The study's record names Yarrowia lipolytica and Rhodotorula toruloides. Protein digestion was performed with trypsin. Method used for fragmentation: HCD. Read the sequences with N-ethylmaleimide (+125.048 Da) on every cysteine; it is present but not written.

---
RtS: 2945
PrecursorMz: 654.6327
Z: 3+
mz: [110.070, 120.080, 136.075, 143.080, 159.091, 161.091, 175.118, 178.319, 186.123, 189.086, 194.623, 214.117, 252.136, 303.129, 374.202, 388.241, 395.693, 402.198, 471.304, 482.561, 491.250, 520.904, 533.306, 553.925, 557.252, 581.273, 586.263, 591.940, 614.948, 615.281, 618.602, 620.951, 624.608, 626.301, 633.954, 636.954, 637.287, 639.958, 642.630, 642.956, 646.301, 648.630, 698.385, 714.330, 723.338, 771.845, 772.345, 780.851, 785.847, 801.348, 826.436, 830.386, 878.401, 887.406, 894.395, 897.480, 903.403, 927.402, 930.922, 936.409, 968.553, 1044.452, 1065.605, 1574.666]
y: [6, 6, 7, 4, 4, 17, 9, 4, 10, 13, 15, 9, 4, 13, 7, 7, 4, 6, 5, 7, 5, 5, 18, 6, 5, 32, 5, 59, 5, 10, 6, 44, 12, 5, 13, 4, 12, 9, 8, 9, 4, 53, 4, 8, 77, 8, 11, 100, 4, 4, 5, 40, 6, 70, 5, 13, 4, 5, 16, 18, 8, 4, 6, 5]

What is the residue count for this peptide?
Length: 17 residues.

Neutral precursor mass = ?
From (m/z − 1.00728) × 3 we get 1960.876 Da.

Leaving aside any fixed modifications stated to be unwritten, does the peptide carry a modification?
No reportable modification.

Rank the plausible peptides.
1) TSNVDHFGWQTGEDGRR (99%)

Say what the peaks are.
110.070 (Imm-H), 120.080 (Imm-F), 159.091 (Imm-W), 161.091 (a2+), 175.118 (y1+), 186.123 (internal NV-CO), 189.086 (b2+), 194.623 (y3++), 214.117 (internal NV), 252.136 (y4++), 303.129 (b3+), 374.202 (a4+), 388.241 (y3+), 395.693 (y7++), 402.198 (b4+), 553.925 (y14+++), 581.273 (y10++), 591.940 (y15+++), 615.281 (y5-NH3+), 620.951 (y16+++), 637.287 (b11++), 646.301 (y11-NH3++), 648.630 (precursor-H2O+++), 714.330 (y12-H2O++), 723.338 (y12++), 771.845 (y13-H2O++), 772.345 (y13-NH3++), 780.851 (y13++), 801.348 (b7+), 830.386 (y14++), 878.401 (y15-H2O++), 887.406 (y15++), 894.395 (b16++), 930.922 (y16++), 1044.452 (b9+), 1574.666 (b14+)